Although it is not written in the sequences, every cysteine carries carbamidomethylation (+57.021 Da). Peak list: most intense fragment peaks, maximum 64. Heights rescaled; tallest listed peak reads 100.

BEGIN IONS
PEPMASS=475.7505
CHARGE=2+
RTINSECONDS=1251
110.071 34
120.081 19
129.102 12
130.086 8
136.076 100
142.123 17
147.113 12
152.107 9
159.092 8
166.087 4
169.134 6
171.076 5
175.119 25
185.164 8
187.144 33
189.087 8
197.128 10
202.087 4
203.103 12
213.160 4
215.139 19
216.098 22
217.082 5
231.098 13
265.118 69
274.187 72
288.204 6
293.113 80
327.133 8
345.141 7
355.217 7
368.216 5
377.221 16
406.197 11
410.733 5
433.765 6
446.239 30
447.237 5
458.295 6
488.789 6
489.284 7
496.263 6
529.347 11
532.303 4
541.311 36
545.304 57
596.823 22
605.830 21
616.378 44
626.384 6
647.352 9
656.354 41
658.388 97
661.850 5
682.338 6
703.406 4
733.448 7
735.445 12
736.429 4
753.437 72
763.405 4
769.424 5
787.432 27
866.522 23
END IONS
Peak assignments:
175.119	y1+
274.187	y2+
446.239	y4+
545.304	y5+
658.388	y6+
787.432	y7+
293.113	b2+
406.197	b3+
769.424	y7-H2O+
265.118	a2+
185.164	internal-IV-CO
213.160	internal-IV
136.076	imm(Y)
Match: YEIVGDVR (confidence 99%)
PTMs: none | Formula: C42H67N11O14 | Calculated mass: 949.4869 Da | Precursor mass error: -0.5 ppm | Explained intensity: 46% | Neutral mass: 949.486 Da | Order not fixed by the main ion series: G5-D6

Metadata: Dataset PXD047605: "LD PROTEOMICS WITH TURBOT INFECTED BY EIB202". Taxonomy: Scophthalmus maximus. Conditions of this sample: material: liver lipid droplets; time: 48 hours post-injection; treatment: PBS injection (control). Protease: trypsin. Instrument: Q Exactive HF; fragmentation: HCD.